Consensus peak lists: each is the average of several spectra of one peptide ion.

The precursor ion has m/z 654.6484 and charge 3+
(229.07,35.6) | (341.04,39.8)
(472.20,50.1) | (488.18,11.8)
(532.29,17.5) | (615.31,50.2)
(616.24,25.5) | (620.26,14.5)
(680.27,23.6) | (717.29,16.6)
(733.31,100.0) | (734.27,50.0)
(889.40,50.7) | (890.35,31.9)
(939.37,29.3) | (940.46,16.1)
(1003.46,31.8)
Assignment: KTM[Oxidation]EINPENPIM[Oxidation]DELR (probable)
Elemental formula: C81H136N22O30S2; Bonds covered: 4 of 15; Order taken from the database: K1-N6, P7-E8, P10-M12, D13-R16
Fragment assignments:
532.29	y4
889.40	y7
1003.46	y8
615.31	y10^2
733.31	b6
488.18	b4-H2O
734.27	b6+i
890.35	y7+i

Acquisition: Organism of origin: Zea mays. The data were collected using HCD fragmentation. Low-resolution MS/MS; allow 0.5 m/z on fragment masses.